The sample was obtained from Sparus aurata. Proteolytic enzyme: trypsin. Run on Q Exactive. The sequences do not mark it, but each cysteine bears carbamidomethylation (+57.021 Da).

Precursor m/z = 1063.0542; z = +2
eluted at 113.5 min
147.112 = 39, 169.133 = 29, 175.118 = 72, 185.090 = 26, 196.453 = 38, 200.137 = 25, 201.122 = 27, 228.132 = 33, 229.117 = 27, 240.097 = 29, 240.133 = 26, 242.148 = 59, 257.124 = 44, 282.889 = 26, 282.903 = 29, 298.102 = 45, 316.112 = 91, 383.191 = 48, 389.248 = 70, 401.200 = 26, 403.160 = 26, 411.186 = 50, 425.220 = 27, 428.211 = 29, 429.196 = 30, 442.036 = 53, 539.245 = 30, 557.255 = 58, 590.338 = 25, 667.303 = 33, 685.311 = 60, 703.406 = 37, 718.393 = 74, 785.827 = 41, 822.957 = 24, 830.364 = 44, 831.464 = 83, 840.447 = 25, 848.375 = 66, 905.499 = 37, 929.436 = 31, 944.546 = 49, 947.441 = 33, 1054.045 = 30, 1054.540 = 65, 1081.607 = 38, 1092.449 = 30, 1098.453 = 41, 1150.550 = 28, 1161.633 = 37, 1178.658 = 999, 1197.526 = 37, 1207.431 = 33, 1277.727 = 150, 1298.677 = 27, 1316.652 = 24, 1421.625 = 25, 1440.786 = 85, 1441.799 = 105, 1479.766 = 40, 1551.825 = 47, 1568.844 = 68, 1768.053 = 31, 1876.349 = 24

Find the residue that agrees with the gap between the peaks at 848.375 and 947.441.
Delta = 99.066; match: valine (V) (residue mass 99.068).

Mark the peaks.
175.118 -> y1 +R, 703.406 -> y6, 831.464 -> y7 +Q, 944.546 -> y8 +L, 1081.607 -> y9 +H, 1178.658 -> y10 +P, 1277.727 -> y11 +V, 1440.786 -> y12 +Y, 1568.844 -> y13 +Q, 905.499 -> y15(2+) +LQ, 316.112 -> b3 +EAD, 429.196 -> b4 +L, 557.255 -> b5 +Q, 685.311 -> b6 +Q, 848.375 -> b7 +Y, 947.441 -> b8 +V, 1161.633 -> y10-NH3, 1551.825 -> y13-NH3, 840.447 -> y14-NH3(2+), 298.102 -> b3-H2O, 411.186 -> b4-H2O, 539.245 -> b5-H2O, 667.303 -> b6-H2O, 830.364 -> b7-H2O, 929.436 -> b8-H2O, 401.200 -> a4, 1054.045 -> precursor-H2O(2+), 1054.540 -> precursor-NH3(2+), 201.122 -> internal-DL-CO, 229.117 -> internal-DL, 242.148 -> internal-LQ, 257.124 -> internal-QQ, 428.211 -> internal-ADLQ, 1441.799 -> y12 13C

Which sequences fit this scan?
EADLQQYVPHLQSNTILR (confident, 98%)

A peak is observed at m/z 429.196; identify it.
Peak m/z 429.196 -> b4: the first 4 residues (EADL), charge 1+.

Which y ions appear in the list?
y1, y6, y7, y8, y9, y10, y11, y12, y13 and y15.

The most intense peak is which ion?
Peak m/z 1178.658 -> y10: the last 10 residues (PHLQSNTILR), charge 1+.